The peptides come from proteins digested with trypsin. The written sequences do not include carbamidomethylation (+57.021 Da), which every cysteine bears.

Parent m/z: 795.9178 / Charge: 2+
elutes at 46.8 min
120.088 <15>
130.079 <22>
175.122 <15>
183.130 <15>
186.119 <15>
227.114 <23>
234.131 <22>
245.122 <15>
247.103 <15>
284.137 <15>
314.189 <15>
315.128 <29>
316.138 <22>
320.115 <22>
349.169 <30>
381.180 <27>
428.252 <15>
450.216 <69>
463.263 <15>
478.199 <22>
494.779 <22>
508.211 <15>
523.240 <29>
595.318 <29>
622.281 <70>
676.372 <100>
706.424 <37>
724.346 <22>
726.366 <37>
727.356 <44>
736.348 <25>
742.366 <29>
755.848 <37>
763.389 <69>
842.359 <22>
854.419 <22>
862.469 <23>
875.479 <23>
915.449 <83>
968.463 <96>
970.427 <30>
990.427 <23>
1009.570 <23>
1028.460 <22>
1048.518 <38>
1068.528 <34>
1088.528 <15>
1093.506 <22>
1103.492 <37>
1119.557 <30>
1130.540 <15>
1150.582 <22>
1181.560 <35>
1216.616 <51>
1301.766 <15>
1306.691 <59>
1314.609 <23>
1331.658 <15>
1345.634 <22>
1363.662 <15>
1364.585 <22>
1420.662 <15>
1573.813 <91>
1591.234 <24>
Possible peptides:
  RAFPAWADTSILSR [99%]
Modified residues: none | Calculated monoisotopic mass: 1589.8314 Da | Precursor mass error: -6.5 ppm | Bonds covered: 8 of 13
Assigned peaks: {"y1+": 175.122, "y6+": 676.372, "y8+": 862.469, "y9+": 1048.518, "y10+": 1119.557, "y12+": 1363.662, "b8+": 915.449, "b10+": 1103.492, "b11+": 1216.616, "y2-NH3+": 245.122, "y12-H2O+": 1345.634}